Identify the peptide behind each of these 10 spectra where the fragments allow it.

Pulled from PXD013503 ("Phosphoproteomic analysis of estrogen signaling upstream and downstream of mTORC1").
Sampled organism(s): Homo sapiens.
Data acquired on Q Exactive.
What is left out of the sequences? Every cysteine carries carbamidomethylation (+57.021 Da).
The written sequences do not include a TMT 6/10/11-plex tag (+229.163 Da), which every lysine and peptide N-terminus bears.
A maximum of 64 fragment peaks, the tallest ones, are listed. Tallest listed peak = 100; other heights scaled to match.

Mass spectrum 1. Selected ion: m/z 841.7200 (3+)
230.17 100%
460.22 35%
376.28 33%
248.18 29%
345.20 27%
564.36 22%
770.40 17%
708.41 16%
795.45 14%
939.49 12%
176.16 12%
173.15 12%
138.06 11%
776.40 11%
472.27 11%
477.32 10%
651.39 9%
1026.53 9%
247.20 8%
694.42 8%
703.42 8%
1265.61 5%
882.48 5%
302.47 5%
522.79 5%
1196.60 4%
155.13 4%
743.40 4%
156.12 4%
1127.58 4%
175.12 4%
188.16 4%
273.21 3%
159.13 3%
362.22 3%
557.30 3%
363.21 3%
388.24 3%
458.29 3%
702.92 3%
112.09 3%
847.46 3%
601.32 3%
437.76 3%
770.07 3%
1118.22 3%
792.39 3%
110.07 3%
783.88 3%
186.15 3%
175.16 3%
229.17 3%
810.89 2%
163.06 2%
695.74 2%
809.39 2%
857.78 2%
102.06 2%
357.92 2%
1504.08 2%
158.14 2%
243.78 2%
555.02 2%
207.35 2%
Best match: DDKGS[Phospho]TSS[Phospho]TSGSSGSSTK
Confidence in the match: 55%
Not ruled out: DDKGS[Phospho]TS[Phospho]STSGSSGSSTK (30%); DDKGS[Phospho]TSST[Phospho]SGSSGSSTK (5%)
The site of the modification is ambiguous.
Interpreted peaks (first sequence): 230.17 -> tag ion | 345.20 -> b1 | 376.28 -> y1 | 437.76 -> b4²⁺ | 460.22 -> b2 | 472.27 -> b5-H3PO4²⁺ | 477.32 -> y2 | 522.79 -> b6-H3PO4²⁺ | 564.36 -> y3 | 651.39 -> y4 | 708.41 -> y5 | 795.45 -> y6 | 882.48 -> y7 | 939.49 -> y8 | 1026.53 -> y9 | 1127.58 -> y10 | 1196.60 -> y11-H3PO4

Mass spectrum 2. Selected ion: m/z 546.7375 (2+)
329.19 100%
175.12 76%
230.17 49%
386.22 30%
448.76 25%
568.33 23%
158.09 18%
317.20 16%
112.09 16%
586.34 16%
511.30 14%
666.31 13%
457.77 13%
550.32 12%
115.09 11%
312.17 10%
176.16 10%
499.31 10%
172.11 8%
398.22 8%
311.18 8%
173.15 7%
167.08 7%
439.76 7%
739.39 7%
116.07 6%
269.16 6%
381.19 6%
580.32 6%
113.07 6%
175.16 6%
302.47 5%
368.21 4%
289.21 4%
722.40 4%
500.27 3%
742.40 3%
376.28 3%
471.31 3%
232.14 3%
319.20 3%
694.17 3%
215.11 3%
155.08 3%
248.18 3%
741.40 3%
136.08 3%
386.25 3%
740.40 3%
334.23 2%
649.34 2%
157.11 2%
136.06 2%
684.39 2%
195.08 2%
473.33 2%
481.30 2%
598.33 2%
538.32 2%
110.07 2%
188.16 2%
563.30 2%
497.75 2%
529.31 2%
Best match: SS[Phospho]LS[Phospho]PGR
Confidence in the match: 80%
Not ruled out: S[Phospho]SLS[Phospho]PGR (20%)
The site of the modification is ambiguous.
Interpreted peaks (first sequence): 112.09 -> immonium R-NH3 | 155.08 -> PG internal | 157.11 -> y1-H2O | 158.09 -> y1-NH3 | 175.12 -> y1 | 215.11 -> y2-NH3 | 230.17 -> tag ion | 232.14 -> y2 | 289.21 -> a1 | 311.18 -> y3-H2O | 312.17 -> y3-NH3 | 317.20 -> b1 | 329.19 -> y3 | 386.22 -> b2-H3PO4 | 398.22 -> y4-H3PO4 | 497.75 -> precursor-H3PO4²⁺ | 499.31 -> b3-H3PO4 | 511.30 -> y5-H3PO4 | 666.31 -> b4-H3PO4

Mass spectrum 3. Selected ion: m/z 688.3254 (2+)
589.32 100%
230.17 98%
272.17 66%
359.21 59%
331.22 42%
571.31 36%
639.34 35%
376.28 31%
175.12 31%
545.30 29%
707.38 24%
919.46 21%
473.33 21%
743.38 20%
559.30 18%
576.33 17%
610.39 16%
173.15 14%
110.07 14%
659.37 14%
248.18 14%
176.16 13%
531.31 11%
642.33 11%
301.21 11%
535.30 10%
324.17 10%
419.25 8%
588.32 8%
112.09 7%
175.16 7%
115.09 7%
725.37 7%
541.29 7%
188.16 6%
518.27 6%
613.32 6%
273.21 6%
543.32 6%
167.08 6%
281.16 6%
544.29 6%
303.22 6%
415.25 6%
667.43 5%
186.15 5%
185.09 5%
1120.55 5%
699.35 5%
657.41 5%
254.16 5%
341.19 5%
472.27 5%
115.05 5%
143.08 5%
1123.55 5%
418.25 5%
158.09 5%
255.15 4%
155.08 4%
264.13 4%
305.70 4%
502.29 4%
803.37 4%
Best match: EPDATPPS[Phospho]PR
Confidence in the match: 99%
Interpreted peaks: 112.09 -> immonium R-NH3 | 158.09 -> y1-NH3 | 175.12 -> y1 | 230.17 -> tag ion | 254.16 -> y2-H2O | 255.15 -> y2-NH3 | 272.17 -> y2 | 331.22 -> a1 | 341.19 -> y3-H3PO4 | 359.21 -> b1 | 535.30 -> y5-H3PO4 | 639.34 -> precursor-H3PO4²⁺ | 642.33 -> b4 | 707.38 -> y7-H3PO4 | 725.37 -> b5-H2O | 743.38 -> b5

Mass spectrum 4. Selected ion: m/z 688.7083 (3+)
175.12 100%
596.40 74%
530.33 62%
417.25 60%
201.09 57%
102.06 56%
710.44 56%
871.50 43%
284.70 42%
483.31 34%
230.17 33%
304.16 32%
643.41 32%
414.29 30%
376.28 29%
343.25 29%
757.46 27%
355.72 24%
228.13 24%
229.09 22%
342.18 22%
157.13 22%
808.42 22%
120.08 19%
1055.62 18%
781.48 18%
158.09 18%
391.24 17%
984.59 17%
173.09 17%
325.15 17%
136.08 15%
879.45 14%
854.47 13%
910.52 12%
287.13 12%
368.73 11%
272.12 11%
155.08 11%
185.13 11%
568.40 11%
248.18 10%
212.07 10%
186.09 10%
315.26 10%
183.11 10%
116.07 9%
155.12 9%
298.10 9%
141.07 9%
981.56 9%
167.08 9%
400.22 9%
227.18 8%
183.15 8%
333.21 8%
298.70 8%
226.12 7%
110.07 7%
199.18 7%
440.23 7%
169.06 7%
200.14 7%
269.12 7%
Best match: LAS[Phospho]LNAEALNNLLLER isolated at M+1
Confidence in the match: 99%
Interpreted peaks: 102.06 -> immonium E | 157.13 -> AL-CO internal | 158.09 -> y1-NH3 | 173.09 -> AE-CO internal | 175.12 -> y1 | 185.13 -> AL internal | 186.09 -> NA internal | 199.18 -> LL-CO internal | 200.14 -> LN-CO internal | 201.09 -> AE internal | 227.18 -> LL internal | 228.13 -> LN internal | 229.09 -> NN internal | 230.17 -> tag ion | 272.12 -> AEA internal | 287.13 -> y2-NH3 | 304.16 -> y2 | 315.26 -> a1 | 342.18 -> LNN internal | 343.25 -> b1 | 400.22 -> y3-NH3 | 414.29 -> b2 | 417.25 -> y3 | 483.31 -> b3-H3PO4 | 530.33 -> y4 | 596.40 -> b4-H3PO4 | 643.41 -> y5 | 710.44 -> b5-H3PO4 | 757.46 -> y6 | 781.48 -> b6-H3PO4 | 808.42 -> b5 | 854.47 -> y7-NH3 | 871.50 -> y7 | 879.45 -> b6 | 910.52 -> b7-H3PO4 | 981.56 -> b8-H3PO4 | 984.59 -> y8 | 1055.62 -> y9

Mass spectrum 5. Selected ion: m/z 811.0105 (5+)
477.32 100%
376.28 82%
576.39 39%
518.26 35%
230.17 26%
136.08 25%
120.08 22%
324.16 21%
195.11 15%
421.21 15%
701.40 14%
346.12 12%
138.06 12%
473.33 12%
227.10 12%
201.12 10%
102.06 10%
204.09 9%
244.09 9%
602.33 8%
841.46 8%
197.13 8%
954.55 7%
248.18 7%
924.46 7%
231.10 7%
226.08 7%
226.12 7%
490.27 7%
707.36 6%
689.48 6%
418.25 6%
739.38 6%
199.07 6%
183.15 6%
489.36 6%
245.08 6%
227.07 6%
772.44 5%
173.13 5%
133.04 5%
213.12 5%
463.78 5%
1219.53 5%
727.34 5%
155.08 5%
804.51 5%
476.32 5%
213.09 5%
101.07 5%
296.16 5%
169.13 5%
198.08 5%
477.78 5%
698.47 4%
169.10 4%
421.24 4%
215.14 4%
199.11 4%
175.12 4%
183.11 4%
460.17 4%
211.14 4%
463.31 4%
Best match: not identified

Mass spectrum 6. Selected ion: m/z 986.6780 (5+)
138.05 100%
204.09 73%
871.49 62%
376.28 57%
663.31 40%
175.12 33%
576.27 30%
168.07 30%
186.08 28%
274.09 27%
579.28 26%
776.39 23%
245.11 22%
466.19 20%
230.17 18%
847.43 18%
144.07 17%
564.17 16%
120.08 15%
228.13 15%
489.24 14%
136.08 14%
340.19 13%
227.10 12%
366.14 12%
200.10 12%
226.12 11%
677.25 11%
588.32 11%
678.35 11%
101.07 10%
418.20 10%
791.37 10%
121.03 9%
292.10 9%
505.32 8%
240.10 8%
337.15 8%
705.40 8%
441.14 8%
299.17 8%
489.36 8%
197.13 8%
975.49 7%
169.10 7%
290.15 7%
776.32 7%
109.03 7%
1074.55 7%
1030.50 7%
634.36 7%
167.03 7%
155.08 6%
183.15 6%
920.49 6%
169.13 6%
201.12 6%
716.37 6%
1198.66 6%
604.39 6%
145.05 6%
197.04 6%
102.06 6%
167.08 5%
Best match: no reliable match

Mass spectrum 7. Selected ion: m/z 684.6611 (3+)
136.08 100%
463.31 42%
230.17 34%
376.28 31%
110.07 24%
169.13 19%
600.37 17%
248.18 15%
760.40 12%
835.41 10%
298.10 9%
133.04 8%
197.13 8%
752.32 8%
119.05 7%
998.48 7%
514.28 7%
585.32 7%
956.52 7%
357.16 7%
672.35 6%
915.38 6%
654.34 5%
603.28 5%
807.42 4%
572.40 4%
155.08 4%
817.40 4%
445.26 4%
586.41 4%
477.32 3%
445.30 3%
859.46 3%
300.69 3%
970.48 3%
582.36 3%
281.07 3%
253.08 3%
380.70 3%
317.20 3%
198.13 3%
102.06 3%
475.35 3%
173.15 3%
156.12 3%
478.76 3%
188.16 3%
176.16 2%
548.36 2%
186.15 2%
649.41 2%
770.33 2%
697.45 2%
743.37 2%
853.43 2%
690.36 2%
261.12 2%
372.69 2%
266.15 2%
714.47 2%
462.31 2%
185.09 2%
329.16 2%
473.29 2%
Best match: SQS[Phospho]ASYYPVCHSK
Confidence in the match: 98%
Interpreted peaks: 110.07 -> immonium H | 133.04 -> immonium C(cam) | 136.08 -> immonium Y | 169.13 -> PV-CO internal | 197.13 -> PV internal | 198.13 -> PV internal M+1 | 230.17 -> tag ion | 261.12 -> YP internal | 298.10 -> CH internal | 300.69 -> y3²⁺ | 317.20 -> b1 | 357.16 -> PVC internal | 376.28 -> y1 | 380.70 -> y4²⁺ | 445.26 -> b2 | 445.30 -> y2-H2O | 463.31 -> y2 | 478.76 -> y6²⁺ | 514.28 -> b3-H3PO4 | 582.36 -> y3-H2O | 585.32 -> b4-H3PO4 | 600.37 -> y3 | 672.35 -> b5-H3PO4 | 743.37 -> y4-NH3 | 752.32 -> b5-H2O | 760.40 -> y4 | 770.33 -> b5 | 835.41 -> b6-H3PO4 | 859.46 -> y5 | 915.38 -> b6-H2O | 956.52 -> y6 | 998.48 -> b7-H3PO4

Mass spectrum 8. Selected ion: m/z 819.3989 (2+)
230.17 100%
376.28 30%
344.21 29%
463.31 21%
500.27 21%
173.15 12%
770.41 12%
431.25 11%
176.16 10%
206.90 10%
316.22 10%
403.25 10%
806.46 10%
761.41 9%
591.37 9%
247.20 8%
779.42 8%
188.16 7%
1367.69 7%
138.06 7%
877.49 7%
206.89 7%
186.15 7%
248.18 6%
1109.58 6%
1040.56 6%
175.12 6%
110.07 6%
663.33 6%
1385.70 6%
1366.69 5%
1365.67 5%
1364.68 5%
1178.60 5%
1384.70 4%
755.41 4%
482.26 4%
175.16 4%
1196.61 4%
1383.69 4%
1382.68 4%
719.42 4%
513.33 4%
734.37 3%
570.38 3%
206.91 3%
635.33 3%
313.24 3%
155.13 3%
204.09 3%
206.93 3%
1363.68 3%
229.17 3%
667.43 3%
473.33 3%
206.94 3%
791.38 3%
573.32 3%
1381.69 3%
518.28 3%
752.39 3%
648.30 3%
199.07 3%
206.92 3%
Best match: NSS[Phospho]YASQQSK
Confidence in the match: 98%
Interpreted peaks: 230.17 -> tag ion | 316.22 -> a1 | 344.21 -> b1 | 376.28 -> y1 | 403.25 -> a2 | 431.25 -> b2 | 463.31 -> y2 | 500.27 -> b3-H3PO4 | 591.37 -> y3 | 663.33 -> b4-H3PO4 | 719.42 -> y4 | 734.37 -> b5-H3PO4 | 770.41 -> precursor-H3PO4²⁺ | 806.46 -> y5 | 877.49 -> y6 | 1040.56 -> y7 | 1109.58 -> y8-H3PO4 | 1196.61 -> y9-H3PO4

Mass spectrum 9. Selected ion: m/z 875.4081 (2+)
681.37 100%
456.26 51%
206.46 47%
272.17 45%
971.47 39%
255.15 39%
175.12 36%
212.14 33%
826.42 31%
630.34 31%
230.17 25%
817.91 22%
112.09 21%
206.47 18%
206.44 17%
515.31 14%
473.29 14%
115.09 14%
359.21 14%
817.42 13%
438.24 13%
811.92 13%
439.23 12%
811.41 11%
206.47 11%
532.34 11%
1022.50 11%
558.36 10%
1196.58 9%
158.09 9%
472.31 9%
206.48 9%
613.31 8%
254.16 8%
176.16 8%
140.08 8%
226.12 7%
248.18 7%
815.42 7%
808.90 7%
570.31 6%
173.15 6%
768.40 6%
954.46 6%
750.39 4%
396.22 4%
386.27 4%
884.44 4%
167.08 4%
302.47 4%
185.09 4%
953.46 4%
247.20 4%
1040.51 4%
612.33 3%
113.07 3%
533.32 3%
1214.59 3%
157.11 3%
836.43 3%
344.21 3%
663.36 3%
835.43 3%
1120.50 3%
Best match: ERDGQSS[Phospho]PQPSPR
Confidence in the match: 90%
Not ruled out: ERDGQS[Phospho]SPQPSPR (10%)
The site of the modification is ambiguous.
Interpreted peaks (first sequence): 112.09 -> immonium R-NH3 | 157.11 -> y1-H2O | 158.09 -> y1-NH3 | 167.08 -> PS-H2O internal | 175.12 -> y1 | 185.09 -> PS internal | 226.12 -> PQ internal | 230.17 -> tag ion | 254.16 -> y2-H2O | 255.15 -> y2-NH3 | 272.17 -> y2 | 359.21 -> b1 | 438.24 -> y4-H2O | 439.23 -> y4-NH3 | 456.26 -> y4 | 515.31 -> b2 | 612.33 -> b3-H2O | 613.31 -> b3-NH3 | 630.34 -> b3 | 663.36 -> y6-H2O | 681.37 -> y6 | 750.39 -> y7-H3PO4 | 815.42 -> b5 | 826.42 -> precursor-H3PO4²⁺ | 884.44 -> b6-H2O | 971.47 -> b7-H3PO4 | 1022.50 -> y10-H3PO4 | 1196.58 -> b9-H3PO4

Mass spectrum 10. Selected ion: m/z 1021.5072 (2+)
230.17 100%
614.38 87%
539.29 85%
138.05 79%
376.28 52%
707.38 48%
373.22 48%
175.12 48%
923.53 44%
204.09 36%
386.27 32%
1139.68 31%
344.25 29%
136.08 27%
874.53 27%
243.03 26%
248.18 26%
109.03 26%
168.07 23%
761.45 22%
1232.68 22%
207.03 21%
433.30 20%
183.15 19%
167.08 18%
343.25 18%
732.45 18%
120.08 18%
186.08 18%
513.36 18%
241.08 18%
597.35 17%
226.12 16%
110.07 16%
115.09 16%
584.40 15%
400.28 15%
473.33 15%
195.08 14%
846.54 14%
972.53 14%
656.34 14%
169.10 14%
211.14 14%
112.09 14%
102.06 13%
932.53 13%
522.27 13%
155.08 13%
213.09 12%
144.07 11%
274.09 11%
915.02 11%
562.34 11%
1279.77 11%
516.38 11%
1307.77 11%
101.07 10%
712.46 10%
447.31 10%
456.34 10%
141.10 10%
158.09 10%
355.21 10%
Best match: RIDFIPVS[Phospho]PAPS[Phospho]PTR
Confidence in the match: 98%
Interpreted peaks: 112.09 -> immonium R-NH3 | 120.08 -> immonium F | 158.09 -> y1-NH3 | 175.12 -> y1 | 230.17 -> tag ion | 355.21 -> y3-H2O | 373.22 -> y3 | 386.27 -> b1 | 539.29 -> y5-H3PO4 | 597.35 -> b3-NH3 | 614.38 -> b3 | 707.38 -> y7-H3PO4 | 761.45 -> b4 | 846.54 -> a5 | 874.53 -> b5 | 972.53 -> precursor-H3PO4²⁺ | 1139.68 -> b8-H3PO4 | 1307.77 -> b10-H3PO4